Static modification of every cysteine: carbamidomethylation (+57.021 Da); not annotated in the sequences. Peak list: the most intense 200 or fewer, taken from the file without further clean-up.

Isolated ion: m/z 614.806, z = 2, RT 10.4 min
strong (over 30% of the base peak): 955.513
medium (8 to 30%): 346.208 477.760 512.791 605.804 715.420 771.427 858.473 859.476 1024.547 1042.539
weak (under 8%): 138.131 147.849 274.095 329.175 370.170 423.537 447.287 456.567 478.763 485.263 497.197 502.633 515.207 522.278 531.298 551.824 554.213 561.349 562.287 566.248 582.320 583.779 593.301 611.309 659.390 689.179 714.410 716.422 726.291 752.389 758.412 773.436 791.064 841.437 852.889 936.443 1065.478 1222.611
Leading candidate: GESPSGGPTIAQK
Confidence: 0.99
Modifications: none | Calculated mass: 1227.6095 Da | Matched intensity: 69% | Bonds covered: 6 of 12 | Taxon: Periconia digitata | Measured neutral mass: 1227.597 Da | Residues the ladder does not order: G1-E2, G7-I10, A11-K13
Fragment assignments: {"346.21": "y3", "714.41": "y7", "771.43": "y8", "858.47": "y9", "955.51": "y10", "1042.54": "y11", "515.21": "b6", "329.18": "y3-NH3", "841.44": "y9-NH3", "1024.55": "y11-H2O", "497.20": "b6-H2O", "554.21": "b7-H2O", "936.44": "b11-H2O", "1065.48": "b12-NH3", "605.80": "prec-H2O 2+", "859.48": "y9 isotope"}

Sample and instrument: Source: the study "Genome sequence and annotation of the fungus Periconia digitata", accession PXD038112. The biological material was derived from Periconia digitata. Sample details: strain: Y3 (CNCM I-4278); material: mycelium. Proteins were digested with trypsin. Instrument used: timsTOF Pro.